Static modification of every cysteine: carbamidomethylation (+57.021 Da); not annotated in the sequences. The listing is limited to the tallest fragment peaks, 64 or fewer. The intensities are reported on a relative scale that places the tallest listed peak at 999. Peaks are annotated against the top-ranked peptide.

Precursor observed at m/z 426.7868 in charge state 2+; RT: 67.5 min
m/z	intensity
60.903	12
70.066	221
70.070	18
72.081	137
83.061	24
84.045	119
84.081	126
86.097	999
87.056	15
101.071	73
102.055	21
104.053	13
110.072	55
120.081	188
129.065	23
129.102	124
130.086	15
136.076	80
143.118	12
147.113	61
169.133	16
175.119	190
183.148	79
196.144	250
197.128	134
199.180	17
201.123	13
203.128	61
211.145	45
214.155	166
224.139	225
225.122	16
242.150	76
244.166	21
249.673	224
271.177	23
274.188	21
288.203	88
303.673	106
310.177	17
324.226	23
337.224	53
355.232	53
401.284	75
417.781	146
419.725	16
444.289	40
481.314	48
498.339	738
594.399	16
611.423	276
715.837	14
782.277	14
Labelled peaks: imm L/I 86.097, y4 498.339, y5 611.423, b2-H2O 224.139, y4^2 249.673, imm P 70.066, y1 175.119, a2 214.155, precursor-H2O^2 417.781, imm Q-NH3 84.045, y2 288.203, int LP-CO 183.148, b2 242.150, y3 401.284, a1 101.071, b3-H2O 337.224, b3 355.232, y4-NH3 481.314, int LP 211.145, y2-NH3 271.177, int LLP 324.226, y5-NH3 594.399, b2-NH3 225.122
Candidates, best first:
1. QLLPILR 0.99
Molecular formula: C40H73N11O9
Mass error: -0.3 ppm
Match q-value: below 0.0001
Protein: Site-specific DNA-methyltransferase (adenine-specific) (IGS65_005405, A0AAX1K0S4)
Position in protein: 24-30
Taxon: Streptococcus mutans
Measured neutral mass: 851.559 Da

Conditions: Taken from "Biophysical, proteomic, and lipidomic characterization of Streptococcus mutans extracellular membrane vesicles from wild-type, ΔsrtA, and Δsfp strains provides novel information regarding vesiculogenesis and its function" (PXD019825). Sample organism: Streptococcus mutans serotype C. The sample: material: cytoplasmic membrane; medium: Terleckyj defined medium; genotype: wild type. Digestion enzyme: trypsin. Instrument = Q Exactive HF.